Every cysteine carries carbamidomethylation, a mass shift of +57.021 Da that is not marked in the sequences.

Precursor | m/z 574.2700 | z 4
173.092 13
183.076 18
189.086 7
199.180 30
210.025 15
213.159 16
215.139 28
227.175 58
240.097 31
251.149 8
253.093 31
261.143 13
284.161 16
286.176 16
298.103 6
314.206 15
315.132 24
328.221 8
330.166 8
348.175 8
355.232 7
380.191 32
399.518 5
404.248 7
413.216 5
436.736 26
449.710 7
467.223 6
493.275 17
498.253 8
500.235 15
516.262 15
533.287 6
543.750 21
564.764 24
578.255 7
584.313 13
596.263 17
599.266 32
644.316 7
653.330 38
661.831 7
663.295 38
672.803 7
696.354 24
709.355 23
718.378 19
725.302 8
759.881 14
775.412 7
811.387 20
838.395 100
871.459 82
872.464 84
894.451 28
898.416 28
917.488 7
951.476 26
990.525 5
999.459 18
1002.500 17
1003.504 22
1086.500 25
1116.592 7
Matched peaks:
  404.25 y3
  533.29 y4
  696.35 y5
  811.39 y6
  898.42 y7
  449.71 y7(2+)
  999.46 y8
  500.24 y8(2+)
  1086.50 y9
  543.75 y9(2+)
  380.19 b3
  493.28 b4
  709.36 b6
  838.40 b7
  951.48 b8
  516.26 y4-NH3
  599.27 y10-NH3(2+)
  663.30 y11-H2O(2+)
  215.14 a2
  330.17 int(ITD)
  467.22 int(HITD)
Possible identities:
1. IEHITDEIEQSTSDYEKEK [99%]
Elemental formula: C97H152N24O40
Matched intensity: 38%
Cleavages seen: 12 of 18
Residues the ladder does not order: I1-H3, T5-D6, E9-Q10, K17-K19

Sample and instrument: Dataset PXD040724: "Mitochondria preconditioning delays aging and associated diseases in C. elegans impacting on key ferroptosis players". The analysed material came from Caenorhabditis elegans. About 4000 worms per sample lysed with a TissueLyser II, in-solution tryptic digestion, micro-SPE clean-up, LC-MS/MS on a Q Exactive. Conditions of this sample: material: whole worms; extract: tryptic digest of worm lysate. The proteins underwent trypsin digestion. These spectra were measured on Q Exactive.